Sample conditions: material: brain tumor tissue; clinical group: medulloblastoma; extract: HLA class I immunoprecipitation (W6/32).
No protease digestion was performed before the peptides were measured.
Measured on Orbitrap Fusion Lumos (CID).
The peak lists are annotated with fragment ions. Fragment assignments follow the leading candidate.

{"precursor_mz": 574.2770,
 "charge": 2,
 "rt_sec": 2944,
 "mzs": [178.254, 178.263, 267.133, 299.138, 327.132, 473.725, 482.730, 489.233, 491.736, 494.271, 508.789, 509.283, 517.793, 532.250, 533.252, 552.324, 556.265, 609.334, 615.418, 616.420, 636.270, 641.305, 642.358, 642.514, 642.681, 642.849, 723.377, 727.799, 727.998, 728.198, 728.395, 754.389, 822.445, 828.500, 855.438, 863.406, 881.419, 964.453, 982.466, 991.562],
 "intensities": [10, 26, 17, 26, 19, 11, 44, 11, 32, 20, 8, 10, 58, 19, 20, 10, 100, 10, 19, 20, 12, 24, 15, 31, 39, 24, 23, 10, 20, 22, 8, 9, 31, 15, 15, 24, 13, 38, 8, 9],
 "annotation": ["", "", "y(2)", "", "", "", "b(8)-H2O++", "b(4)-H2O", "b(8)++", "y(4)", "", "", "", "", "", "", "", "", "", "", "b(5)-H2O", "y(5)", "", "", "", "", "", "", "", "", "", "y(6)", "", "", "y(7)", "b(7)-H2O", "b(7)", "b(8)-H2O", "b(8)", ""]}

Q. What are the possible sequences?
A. EYTLM(ox)RATF
Probability: 0.99